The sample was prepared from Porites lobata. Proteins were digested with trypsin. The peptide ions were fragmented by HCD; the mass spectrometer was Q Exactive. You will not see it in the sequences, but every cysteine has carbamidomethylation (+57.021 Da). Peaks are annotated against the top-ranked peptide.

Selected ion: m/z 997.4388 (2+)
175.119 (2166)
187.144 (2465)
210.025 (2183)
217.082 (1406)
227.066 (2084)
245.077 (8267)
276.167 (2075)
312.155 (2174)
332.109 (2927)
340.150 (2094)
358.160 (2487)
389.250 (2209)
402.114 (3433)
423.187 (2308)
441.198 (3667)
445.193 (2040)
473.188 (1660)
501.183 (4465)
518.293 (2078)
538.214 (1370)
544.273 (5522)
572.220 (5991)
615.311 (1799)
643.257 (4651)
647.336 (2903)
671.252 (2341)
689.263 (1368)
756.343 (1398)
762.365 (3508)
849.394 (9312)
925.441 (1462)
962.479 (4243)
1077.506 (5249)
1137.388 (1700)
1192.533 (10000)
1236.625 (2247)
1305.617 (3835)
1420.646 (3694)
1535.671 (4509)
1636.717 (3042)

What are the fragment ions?
175.119 is y(1), 276.167 is y(2), 389.250 is y(3), 518.293 is y(4), 647.336 is y(5), 762.365 is y(6), 849.394 is y(7), 962.479 is y(8), 1077.506 is y(9), 1192.533 is y(10), 1305.617 is y(11), 1420.646 is y(12), 1535.671 is y(13), 1636.717 is y(14), 245.077 is b(2), 358.160 is b(3), 689.263 is b(6), 227.066 is b(2)-H2O, 340.150 is b(3)-H2O, 441.198 is b(4)-H2O, 671.252 is b(6)-H2O, 217.082 is a(2), 332.109 is int(TDD), 445.193 is int(DLTD)

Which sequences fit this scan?
- EDLTDDLDDLSDEELTR [0.99]

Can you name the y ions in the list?
y1, y2, y3, y4, y5, y6, y7, y8, y9, y10, y11, y12, y13 and y14.

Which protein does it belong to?
Cytochrome b5 heme-binding domain-containing protein (PLOB_00041292, A0ABN8SD08), residues 118 to 134 (not unique: other genes encoding it, 1).

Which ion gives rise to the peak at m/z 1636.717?
Assignment for m/z 1636.717: y(14), i.e. the last 14 residues (TDDLDDLSDEELTR), charge 1+.

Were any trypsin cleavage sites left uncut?
There are none.